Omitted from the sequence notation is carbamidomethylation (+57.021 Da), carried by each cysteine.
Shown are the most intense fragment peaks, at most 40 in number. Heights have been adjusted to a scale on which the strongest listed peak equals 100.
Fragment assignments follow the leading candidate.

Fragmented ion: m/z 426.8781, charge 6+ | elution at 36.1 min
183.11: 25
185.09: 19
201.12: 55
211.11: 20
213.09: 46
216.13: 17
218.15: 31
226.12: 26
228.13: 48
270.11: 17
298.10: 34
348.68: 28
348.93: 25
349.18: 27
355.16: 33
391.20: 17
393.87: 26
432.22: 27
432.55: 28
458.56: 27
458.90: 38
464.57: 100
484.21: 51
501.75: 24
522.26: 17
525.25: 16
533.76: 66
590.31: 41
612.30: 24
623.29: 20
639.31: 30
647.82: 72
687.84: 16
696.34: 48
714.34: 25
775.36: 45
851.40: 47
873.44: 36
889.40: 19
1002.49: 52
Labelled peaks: 218.15: y2 +AK, 349.18: y3 +M, 714.34: y6 +NNH, 851.40: y7 +H, 533.76: y9^2+ +SK, 590.31: y10^2+ +L, 393.87: y10^3+, 647.82: y11^2+ +D, 432.22: y11^3+, 696.34: y12^2+ +P, 464.57: y12^3+, 228.13: b2 +LN, 391.20: b3 +Y, 873.44: b7, 1002.49: b8 +E, 501.75: b8^2+, 201.12: y2-17, 525.25: y9-17^2+, 639.31: y11-17^2+, 687.84: y12-17^2+, 211.11: b2-17, 623.29: b10-17^2+, 185.09: PD-28 internal, 213.09: PD internal, 216.13: SK internal, 226.12: PQ internal, 355.16: PQE internal, 484.21: PQEE internal, 432.55: y11^3+ isotope
Shortlist:
#1 LNYKPQEEYPDLSKHNNHMAK, very high
PTMs: none | Formula: C112H170N32O35S | Share of listed intensity explained: 78% | Bond coverage: 12 of 20 | Measured neutral mass: 2555.225 Da | Order not fixed by the main ion series: L1-N2, K4-E7, S13-K14, N16-H18, A20-K21

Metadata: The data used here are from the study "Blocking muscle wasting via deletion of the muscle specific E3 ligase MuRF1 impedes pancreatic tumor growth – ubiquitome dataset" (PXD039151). The sample is from Mus musculus. Recorded for this sample: material: tibialis anterior muscle (pooled); extract: diGly (K-ε-GG) ubiquitin remnant peptide enrichment. The digesting enzyme was trypsin. How were the spectra acquired? On Orbitrap Fusion Lumos, using HCD.